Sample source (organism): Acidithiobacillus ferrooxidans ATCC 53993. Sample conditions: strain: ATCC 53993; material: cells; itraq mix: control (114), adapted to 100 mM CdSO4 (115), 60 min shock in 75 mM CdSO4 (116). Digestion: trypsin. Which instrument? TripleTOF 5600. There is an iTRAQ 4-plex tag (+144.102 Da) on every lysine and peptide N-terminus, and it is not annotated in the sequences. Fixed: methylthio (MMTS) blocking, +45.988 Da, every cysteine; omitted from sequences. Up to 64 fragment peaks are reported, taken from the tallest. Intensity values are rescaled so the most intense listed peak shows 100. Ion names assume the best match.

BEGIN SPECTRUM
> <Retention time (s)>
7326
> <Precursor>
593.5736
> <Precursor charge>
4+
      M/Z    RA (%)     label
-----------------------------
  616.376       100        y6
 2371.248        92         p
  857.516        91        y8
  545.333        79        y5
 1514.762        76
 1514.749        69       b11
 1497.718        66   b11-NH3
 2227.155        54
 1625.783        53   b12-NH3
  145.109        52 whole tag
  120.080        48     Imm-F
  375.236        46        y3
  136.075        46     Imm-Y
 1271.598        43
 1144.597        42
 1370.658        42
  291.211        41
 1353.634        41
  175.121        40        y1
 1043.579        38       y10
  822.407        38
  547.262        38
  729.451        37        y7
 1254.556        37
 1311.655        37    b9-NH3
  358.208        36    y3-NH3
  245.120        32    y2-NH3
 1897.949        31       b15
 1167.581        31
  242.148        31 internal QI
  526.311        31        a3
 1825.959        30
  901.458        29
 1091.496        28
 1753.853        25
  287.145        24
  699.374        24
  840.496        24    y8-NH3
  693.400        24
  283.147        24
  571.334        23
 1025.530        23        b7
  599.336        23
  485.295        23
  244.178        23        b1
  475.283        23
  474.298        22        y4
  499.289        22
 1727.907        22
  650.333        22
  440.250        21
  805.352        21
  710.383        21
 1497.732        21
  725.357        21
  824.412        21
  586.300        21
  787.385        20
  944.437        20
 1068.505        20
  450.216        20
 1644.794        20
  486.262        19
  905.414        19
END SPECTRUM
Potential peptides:
1. VYFREEGFRADQIAAVLSR 99%
Backbone bonds with an ion: 10 of 18; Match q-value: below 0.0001; Protein's organism: Acidithiobacillus ferrooxidans; Neutral mass: 2370.265 Da; Order not fixed by the main ion series: Y2-G7, F8-R9, A10-D11, L17-S18